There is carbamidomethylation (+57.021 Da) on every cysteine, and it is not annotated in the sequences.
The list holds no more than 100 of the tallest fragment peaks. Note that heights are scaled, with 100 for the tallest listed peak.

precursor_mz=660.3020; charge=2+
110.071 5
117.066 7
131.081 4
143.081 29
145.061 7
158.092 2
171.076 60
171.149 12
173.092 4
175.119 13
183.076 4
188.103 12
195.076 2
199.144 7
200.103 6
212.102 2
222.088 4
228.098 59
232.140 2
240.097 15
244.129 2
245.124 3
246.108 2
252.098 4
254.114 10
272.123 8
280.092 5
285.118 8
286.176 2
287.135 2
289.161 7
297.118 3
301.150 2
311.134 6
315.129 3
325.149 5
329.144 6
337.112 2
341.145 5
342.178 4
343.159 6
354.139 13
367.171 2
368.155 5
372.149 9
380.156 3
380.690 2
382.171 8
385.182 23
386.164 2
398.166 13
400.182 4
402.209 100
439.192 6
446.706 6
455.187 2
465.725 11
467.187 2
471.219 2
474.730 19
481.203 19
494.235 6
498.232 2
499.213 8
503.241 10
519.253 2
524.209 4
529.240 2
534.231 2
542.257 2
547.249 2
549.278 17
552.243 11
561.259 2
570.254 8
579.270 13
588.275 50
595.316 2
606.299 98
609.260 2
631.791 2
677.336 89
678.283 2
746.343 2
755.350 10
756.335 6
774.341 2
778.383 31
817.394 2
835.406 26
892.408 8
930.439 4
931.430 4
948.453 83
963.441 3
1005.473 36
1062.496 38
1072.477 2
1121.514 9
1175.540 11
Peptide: GSP(+15.99)GGP(+15.99)GTAGFP(+15.99)GGR, 0.99
Chemical formula: C54H82N18O21
Theoretical neutral mass: 1318.5902 Da
Cleavages seen: 14 of 14
Source protein: Collagen alpha-1(III) chain (Col3a1, P08121)
Location: 863-877
Organism: Mus musculus
Precursor neutral mass: 1318.589 Da
Ion assignments: 175.12 -> y1, 232.14 -> y2, 289.16 -> y3, 402.21 -> y4, 549.28 -> y5, 606.30 -> y6, 677.34 -> y7, 778.38 -> y8, 835.41 -> y9, 948.45 -> y10, 474.73 -> y10++, 1005.47 -> y11, 503.24 -> y11++, 1062.50 -> y12, 1175.54 -> y13, 588.28 -> y13++, 631.79 -> y14++, 145.06 -> b2, 315.13 -> b4, 372.15 -> b5, 158.09 -> y1-NH3, 385.18 -> y4-NH3, 380.69 -> y8-H2O++, 817.39 -> y9-H2O, 930.44 -> y10-H2O, 931.43 -> y10-NH3, 465.73 -> y10-H2O++, 494.24 -> y11-H2O++, 579.27 -> y13-H2O++, 240.10 -> b3-H2O, 297.12 -> b4-H2O, 354.14 -> b5-H2O, 467.19 -> b6-H2O, 524.21 -> b7-H2O, 117.07 -> a2, 287.14 -> a4, 143.08 -> int. P(+15.99)G-CO, 171.08 -> int. P(+15.99)G, 173.09 -> int. TA, 228.10 -> int. P(+15.99)GG, 254.11 -> int. P(+15.99)GT-H2O, 272.12 -> int. P(+15.99)GT, 285.12 -> int. GGP(+15.99)G, 329.14 -> int. GP(+15.99)GT, 341.15 -> int. P(+15.99)GGP(+15.99), 343.16 -> int. P(+15.99)GTA, 398.17 -> int. P(+15.99)GGP(+15.99)G, 400.18 -> int. P(+15.99)GTAG, 499.21 -> int. P(+15.99)GGP(+15.99)GT, 547.25 -> int. P(+15.99)GTAGF

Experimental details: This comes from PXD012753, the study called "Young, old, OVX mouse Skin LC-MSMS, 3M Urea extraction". The analysed material came from Mus musculus. Sample conditions: material: ventral skin; extract: urea extraction. Mass spectrometer used: Q Exactive.